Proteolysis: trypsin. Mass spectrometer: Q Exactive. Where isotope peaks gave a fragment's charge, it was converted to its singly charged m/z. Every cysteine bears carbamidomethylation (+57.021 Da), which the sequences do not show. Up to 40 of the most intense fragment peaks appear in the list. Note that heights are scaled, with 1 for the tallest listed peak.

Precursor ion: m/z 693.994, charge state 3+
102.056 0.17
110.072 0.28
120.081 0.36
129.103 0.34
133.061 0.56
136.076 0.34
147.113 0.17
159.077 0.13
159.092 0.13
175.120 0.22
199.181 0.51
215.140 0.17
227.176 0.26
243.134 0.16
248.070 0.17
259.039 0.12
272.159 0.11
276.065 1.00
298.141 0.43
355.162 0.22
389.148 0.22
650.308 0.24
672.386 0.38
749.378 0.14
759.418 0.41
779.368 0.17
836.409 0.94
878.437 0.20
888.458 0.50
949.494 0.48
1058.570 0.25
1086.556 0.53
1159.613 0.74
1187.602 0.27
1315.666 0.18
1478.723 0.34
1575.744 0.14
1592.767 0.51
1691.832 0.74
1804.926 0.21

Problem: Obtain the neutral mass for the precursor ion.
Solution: It is 2078.960 Da, since (m/z − 1.00728) × 3 gives that value.

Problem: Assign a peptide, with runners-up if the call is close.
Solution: DCIVNYGATHISVWSMAR
Certainty: 99%

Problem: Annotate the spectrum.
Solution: 276.065 (b2+), 836.409 (y7+), 1691.832 (y15+), 1086.556 (y9+), 1592.767 (y14+), 949.494 (y8+), 136.076 (immonium Y), 1478.723 (y13+), 110.072 (immonium H), 1187.602 (y10+), 650.308 (y5+), 389.148 (b3+), 175.120 (y1+), 1804.926 (y16+), 1315.666 (y12+), 248.070 (a2+), 749.378 (y6+), 1575.744 (y14-NH3+), 159.092 (immonium W)

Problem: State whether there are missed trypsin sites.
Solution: No.

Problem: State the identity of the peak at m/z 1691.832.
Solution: m/z 1691.832 is labelled y15+, which refers to the last 15 residues (VNYGATHISVWSMAR), charge 1+.

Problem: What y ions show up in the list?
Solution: y1, y5, y6, y7, y8, y9, y10, y12, y13, y14, y15 and y16.